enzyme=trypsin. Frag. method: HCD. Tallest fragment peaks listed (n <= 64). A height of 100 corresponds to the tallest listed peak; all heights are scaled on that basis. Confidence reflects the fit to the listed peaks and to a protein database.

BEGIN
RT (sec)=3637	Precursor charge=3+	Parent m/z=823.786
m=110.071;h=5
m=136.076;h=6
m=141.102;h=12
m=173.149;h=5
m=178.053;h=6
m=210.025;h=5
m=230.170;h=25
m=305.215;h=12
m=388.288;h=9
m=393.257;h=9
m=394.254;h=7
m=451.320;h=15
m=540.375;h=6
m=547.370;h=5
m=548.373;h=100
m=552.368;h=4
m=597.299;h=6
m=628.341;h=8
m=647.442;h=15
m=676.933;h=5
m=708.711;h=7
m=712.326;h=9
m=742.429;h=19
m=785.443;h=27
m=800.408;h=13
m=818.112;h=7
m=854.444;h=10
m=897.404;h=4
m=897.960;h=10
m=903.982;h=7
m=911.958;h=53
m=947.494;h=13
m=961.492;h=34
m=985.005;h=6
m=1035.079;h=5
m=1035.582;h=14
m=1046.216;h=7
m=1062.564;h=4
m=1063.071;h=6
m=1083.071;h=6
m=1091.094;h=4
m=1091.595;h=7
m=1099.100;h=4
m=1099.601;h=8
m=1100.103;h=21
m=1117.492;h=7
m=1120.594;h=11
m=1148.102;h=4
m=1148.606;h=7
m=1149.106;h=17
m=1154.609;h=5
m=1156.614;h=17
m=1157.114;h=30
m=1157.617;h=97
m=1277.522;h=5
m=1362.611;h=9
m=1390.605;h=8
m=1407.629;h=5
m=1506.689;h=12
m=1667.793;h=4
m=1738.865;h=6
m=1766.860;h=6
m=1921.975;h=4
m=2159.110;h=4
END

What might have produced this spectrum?
DEPVRDANGYC(cam)IK(tmtpro)VPK(tmtpro)
Match probability: 99%

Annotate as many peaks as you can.
136.08 = immonium Y, 305.22 = intact tag, 451.32 = y1, 540.38 = y4^2+, 548.37 = y2, 597.30 = b5, 647.44 = y3, 676.93 = y6^2+, 712.33 = b6, 742.43 = y14^3+, 785.44 = y15^3+, 818.11 = precursor-NH3^3+, 897.40 = b8, 911.96 = b13^2+, 961.49 = b14^2+, 1117.49 = b10, 1277.52 = b11, 1362.61 = a12, 1390.61 = b12, 1921.98 = b14